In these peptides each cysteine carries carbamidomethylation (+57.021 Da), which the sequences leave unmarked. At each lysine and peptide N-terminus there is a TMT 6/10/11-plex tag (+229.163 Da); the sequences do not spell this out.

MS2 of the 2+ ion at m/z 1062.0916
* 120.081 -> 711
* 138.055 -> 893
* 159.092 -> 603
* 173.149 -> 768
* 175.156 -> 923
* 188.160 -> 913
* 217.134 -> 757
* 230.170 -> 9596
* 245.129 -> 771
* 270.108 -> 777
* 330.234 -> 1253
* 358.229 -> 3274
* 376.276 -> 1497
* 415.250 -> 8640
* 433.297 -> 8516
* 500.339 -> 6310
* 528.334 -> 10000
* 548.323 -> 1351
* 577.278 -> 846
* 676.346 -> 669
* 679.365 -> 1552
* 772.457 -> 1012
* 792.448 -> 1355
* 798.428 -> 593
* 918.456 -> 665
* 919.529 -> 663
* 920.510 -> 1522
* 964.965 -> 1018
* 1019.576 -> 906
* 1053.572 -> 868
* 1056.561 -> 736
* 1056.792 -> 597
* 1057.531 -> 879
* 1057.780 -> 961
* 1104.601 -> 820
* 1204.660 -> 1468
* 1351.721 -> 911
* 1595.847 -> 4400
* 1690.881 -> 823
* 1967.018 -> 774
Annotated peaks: 120.08 = imm. F | 217.13 = PF-28 internal | 230.17 = whole tag | 245.13 = PF internal | 330.23 = a1 | 358.23 = b1 | 376.28 = y1 | 415.25 = b2 | 433.30 = y2 | 500.34 = a3 | 528.33 = b3 | 548.32 = y3 | 577.28 = PFFGQ internal | 676.35 = PFFGQV internal | 679.37 = y4 | 772.46 = b5 | 792.45 = y5 | 798.43 = y12^2 | 919.53 = b6 | 920.51 = y6 | 1019.58 = y7 | 1053.57 = precursor-17^2 | 1104.60 = b8 | 1204.66 = y9 | 1351.72 = y10 | 1595.85 = y12 | 1690.88 = b13
What it could be: {"QGIPFFGQVQLMDGK": "near certain, 99%"}
Elemental formula: C92[13C]8H157N21[15N]2O25S; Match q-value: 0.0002; Protein: Alpha-2-macroglobulin (A2M, A0A8C0PDB0); Residues whose order the peaks leave open: P4-F5, G7-Q8

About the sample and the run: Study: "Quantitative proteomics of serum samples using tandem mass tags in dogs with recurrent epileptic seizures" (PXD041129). Material from Canis lupus was analysed. Experimental condition: material: serum. Digestion protease: trypsin. For these measurements the instrument was Q Exactive.